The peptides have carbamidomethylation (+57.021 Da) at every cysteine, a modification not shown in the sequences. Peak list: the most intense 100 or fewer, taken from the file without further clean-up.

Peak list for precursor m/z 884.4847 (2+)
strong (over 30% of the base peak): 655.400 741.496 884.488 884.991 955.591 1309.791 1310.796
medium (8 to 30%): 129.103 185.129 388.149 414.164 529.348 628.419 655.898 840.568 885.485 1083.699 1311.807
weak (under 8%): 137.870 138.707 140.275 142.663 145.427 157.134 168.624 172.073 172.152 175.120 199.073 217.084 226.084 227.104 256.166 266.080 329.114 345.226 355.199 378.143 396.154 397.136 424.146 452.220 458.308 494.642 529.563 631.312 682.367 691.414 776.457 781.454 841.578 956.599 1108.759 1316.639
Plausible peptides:
1) SENGAPEKDVLVAIGLR 99%
Mods: none; Molecular formula: C76H130N22O26; Precursor error: +1.2 ppm; Bonds covered: 12 of 16; From protein: Hyaluronan and proteoglycan link protein 3 (HAPLN3, Q96S86); Protein positions: 92-108; Neutral mass: 1766.955 Da
Interpreted peaks: 175.12 y1; 345.23 y3; 458.31 y4; 529.35 y5; 628.42 y6; 741.50 y7; 840.57 y8; 955.59 y9; 1083.70 y10; 1309.79 y12; 655.40 y12 2+; 776.46 y15 2+; 217.08 b2; 388.15 b4; 199.07 b2-H2O; 884.49 precursor 2+; 157.13 internal AI-CO; 172.07 internal NG; 185.13 internal AI; 227.10 internal PE; 355.20 internal PEK; 655.90 y12 2+ M+1; 841.58 y8 M+1; 884.99 precursor 2+ M+1; 885.49 precursor 2+ M+2; 956.60 y9 M+1; 1310.80 y12 M+1; 1311.81 y12 M+2

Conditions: The sample under study is from Homo sapiens. The method of fragmentation was HCD.